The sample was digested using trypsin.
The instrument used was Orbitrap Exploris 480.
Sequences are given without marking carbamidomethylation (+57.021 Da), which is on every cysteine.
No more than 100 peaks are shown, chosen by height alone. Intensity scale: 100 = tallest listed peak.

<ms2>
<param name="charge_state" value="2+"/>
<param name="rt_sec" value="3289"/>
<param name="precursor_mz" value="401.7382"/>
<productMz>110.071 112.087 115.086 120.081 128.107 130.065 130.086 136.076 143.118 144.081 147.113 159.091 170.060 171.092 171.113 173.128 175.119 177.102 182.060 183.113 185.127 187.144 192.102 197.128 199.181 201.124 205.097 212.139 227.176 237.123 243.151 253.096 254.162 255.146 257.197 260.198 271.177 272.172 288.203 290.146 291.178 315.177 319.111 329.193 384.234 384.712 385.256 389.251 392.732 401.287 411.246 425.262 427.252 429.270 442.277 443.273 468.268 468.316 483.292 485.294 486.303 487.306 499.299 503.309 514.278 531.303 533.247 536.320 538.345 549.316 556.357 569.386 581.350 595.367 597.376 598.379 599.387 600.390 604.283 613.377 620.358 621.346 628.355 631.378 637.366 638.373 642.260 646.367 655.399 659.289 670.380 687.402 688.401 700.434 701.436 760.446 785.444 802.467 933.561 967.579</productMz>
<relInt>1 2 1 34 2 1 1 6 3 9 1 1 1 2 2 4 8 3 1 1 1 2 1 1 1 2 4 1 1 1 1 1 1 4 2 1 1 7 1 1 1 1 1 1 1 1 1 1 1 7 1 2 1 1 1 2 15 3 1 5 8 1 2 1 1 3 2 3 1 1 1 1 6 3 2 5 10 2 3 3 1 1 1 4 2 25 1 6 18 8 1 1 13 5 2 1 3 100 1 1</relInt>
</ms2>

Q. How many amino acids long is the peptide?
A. A total of 7 residues.

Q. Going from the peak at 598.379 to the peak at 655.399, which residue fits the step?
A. The spacing of 57.020 matches glycine (G), whose residue mass is 57.021.

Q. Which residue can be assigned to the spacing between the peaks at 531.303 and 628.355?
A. Delta = 97.052; match: proline (P) (residue mass 97.053).

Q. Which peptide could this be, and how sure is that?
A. FGIGRPR
Estimated confidence: confident, 98%

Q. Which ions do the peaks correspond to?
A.
| m/z | ion |
|---|---|
| 802.467 | precursor |
| 120.081 | Imm-F |
| 638.373 | y_6-NH3 |
| 655.399 | y_6 |
| 468.268 | y_4-NH3 |
| 175.119 | y_1 |
| 272.172 | y_2 |
| 581.350 | y_5-NH3 |
| 598.379 | y_5 |
| 485.294 | y_4 |
| 255.146 | y_2-NH3 |
| 205.097 | b_2 |
| 177.102 | a_2 |
| 531.303 | b_5 |
| 112.087 | Imm-R-NH3 |
| 628.355 | b_6 |
| 392.732 | precursor-H2O^2 |
| 243.151 | y_4^2 |
| 291.178 | y_5-NH3^2 |
| 503.309 | a_5 |
| 384.234 | int(GIGR) |
| 411.246 | y_3-NH3 |
| 514.278 | b_5-NH3 |
| 254.162 | y_2-H2O |

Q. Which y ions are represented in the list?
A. y1, y2, y4, y5 and y6.